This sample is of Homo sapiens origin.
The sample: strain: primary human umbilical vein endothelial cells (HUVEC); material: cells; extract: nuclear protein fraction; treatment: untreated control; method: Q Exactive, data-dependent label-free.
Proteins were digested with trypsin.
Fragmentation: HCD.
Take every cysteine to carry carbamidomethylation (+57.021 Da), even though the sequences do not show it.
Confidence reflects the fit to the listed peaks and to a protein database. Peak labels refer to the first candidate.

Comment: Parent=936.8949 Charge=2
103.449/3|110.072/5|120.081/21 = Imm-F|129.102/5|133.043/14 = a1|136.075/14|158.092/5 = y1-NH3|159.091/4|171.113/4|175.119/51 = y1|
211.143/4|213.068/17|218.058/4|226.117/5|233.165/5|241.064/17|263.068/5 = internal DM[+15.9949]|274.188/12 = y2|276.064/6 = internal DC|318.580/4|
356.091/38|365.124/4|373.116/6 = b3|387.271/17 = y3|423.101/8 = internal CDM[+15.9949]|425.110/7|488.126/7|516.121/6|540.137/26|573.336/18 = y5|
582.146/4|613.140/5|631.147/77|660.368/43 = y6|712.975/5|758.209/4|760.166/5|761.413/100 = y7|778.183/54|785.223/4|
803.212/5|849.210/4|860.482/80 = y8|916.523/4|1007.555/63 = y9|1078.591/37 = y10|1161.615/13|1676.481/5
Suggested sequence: CPDCDM[+15.9949]AFVTSGELVR
Confidence: high
Modifications: oxidation on M6
Mass error: -5.3 ppm
Matched intensity: 57%
Cleavages seen: 10 of 15
Source protein: Transcriptional repressor CTCF (CTCF, P49711)
Location: 324-339
Organism: Homo sapiens
Precursor neutral mass: 1871.775 Da
Residues whose order the peaks leave open: C1-D3, C4-M6, G12-E13